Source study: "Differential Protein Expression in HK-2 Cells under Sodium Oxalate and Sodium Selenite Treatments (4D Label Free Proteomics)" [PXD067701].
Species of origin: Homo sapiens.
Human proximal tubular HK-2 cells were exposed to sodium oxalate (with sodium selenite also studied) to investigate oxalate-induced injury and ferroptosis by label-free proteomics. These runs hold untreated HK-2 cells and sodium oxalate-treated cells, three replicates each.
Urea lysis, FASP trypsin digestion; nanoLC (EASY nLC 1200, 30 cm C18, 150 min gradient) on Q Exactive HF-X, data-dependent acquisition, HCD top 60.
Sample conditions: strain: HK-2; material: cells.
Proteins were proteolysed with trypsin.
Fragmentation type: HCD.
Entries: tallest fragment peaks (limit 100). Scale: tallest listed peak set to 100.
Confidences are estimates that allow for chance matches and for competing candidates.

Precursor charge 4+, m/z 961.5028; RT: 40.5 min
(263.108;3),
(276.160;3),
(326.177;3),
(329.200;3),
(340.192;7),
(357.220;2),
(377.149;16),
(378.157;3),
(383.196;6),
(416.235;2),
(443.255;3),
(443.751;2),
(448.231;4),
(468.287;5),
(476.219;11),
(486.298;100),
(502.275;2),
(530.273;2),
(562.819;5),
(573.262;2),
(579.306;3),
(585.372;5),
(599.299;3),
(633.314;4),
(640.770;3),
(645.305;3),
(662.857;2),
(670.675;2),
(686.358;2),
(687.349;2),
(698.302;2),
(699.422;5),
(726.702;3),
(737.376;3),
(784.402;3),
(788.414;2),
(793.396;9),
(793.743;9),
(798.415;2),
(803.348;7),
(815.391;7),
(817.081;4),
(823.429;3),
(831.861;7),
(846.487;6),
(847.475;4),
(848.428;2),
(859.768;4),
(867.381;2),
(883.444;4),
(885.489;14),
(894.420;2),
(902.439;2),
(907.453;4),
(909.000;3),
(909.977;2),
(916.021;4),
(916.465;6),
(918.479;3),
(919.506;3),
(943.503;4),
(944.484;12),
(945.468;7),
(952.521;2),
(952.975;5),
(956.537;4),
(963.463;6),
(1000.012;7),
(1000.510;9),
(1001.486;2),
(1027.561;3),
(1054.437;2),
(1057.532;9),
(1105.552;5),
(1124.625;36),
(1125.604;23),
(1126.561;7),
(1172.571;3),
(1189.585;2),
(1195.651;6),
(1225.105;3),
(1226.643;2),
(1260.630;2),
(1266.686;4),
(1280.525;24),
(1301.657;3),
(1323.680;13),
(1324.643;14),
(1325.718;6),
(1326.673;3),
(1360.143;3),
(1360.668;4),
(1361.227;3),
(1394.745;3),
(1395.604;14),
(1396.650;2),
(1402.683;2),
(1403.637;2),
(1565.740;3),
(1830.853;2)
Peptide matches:
#1 SLPQGHFQERPETHSVPAPGGPAAQAAPAAPGLSLGEGR (prob. 90%)
Modified residues: none
Molecular formula: C167H260N52O53
Mass error: +14.9 ppm
Share of listed intensity explained: 28%
Bonds covered: 13 of 38
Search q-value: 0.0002
From protein: Transcription termination factor 2 (TTF2, Q9UNY4)
Organism: Homo sapiens
Annotated peaks:
1124.63 y12
885.49 y9
1324.64 b26²⁺
1323.68 y29-NH3²⁺
1000.51 b18²⁺ 13C
793.40 b23³⁺
1000.01 b18²⁺
1195.65 y13
562.82 y12²⁺
1105.55 b21²⁺
468.29 int(PGLSL)
817.08 b24³⁺
883.44 b26³⁺
448.23 b8²⁺
907.45 b16-NH3²⁺
859.77 b25³⁺
956.54 y10
1266.69 y14
1394.75 y15
1225.11 b24²⁺
443.26 y9²⁺
1027.56 y11
737.38 b21³⁺
1260.63 b11-NH3
1189.59 b23²⁺
1830.85 b16
788.41 y8